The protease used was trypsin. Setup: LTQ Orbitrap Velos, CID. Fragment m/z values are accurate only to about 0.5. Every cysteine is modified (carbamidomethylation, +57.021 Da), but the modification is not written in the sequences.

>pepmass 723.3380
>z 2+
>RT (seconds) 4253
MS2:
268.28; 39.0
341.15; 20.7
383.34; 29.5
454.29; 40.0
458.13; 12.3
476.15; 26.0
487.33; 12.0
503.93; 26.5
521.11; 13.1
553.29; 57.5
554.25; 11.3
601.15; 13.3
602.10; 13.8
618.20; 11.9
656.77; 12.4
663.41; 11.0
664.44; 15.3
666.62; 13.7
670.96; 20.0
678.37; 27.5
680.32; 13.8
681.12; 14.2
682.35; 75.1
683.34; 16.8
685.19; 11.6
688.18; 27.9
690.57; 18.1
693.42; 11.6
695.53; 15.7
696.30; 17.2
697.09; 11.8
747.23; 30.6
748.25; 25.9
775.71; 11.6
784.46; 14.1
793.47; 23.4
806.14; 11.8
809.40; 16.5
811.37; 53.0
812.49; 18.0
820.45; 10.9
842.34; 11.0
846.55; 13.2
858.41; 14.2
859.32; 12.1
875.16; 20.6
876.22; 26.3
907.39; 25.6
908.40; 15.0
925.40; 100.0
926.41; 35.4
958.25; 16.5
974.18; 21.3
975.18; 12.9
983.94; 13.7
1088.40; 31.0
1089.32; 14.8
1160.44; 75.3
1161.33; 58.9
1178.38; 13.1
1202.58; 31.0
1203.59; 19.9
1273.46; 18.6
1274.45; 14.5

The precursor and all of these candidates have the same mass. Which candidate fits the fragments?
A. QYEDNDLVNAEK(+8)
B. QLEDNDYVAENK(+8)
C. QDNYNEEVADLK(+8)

Option: C; peptide: QDNYNEEVADLK(+8). Matched b and y fragment ions: 2 for A, 1 for B and 12 for C.

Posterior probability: 99%
Assignments: 268.28 = y2, 341.15 = b3-NH3, 383.34 = y3, 454.29 = y4, 521.11 = b4, 553.29 = y5, 554.25 = y5 13C, 618.20 = b5-NH3, 682.35 = y6, 683.34 = y6 13C, 747.23 = b6-NH3, 811.37 = y7, 812.49 = y7 13C, 876.22 = b7-NH3, 907.39 = y8-H2O, 925.40 = y8, 926.41 = y8 13C, 1088.40 = y9, 1089.32 = y9 13C, 1160.44 = b10-H2O, 1161.33 = b10-H2O 13C, 1178.38 = b10, 1202.58 = y10, 1203.59 = y10 13C, 1273.46 = b11-H2O